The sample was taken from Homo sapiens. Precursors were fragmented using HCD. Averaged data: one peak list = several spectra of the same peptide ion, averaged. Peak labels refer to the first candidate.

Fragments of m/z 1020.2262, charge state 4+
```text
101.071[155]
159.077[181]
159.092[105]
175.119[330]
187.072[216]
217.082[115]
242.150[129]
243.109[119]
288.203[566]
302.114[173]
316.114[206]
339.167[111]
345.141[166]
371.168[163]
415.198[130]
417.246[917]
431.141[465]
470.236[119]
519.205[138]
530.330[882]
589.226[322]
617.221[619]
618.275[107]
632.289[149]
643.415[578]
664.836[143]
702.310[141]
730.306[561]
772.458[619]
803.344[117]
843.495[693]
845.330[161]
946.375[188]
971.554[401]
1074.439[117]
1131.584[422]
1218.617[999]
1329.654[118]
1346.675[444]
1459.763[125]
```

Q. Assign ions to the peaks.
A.
101.071	imm Q
159.077	a2
159.092	imm W
175.119	y1
187.072	b2
217.082	int. DT
242.150	int. QL
243.109	int. NQ
288.203	y2
302.114	int. DW
316.114	b3
345.141	int. DTQ
371.168	int. NQQ
415.198	int. DWL
417.246	y3
431.141	b4
470.236	int. NQQV
530.330	y4
589.226	a5
617.221	b5
643.415	y5
664.836	y11-H2O++
702.310	a6
730.306	b6
772.458	y6
843.495	y7
845.330	b7
946.375	b8
971.554	y8
1074.439	b9
1131.584	y9
1218.617	y10
1329.654	y11-NH3
1346.675	y11
1459.763	y12

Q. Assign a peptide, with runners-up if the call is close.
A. DAEDWLDTQSEELNQQVVSSSEQLQSC[Carbamidomethyl]QAEIIELR
Chance of being right: 99%
Other possibilities: none

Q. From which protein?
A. Keratin, type I cuticular Ha5 (KRT35, Q92764), residues 283 to 317.

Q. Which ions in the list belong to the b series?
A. b2, b3, b4, b5, b6, b7, b8 and b9.

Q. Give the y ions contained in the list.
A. y1, y2, y3, y4, y5, y6, y7, y8, y9, y10, y11 and y12.

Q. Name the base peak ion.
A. That peak, m/z 1218.617, is y10: the last 10 residues (SCQAEIIELR), charge 1+.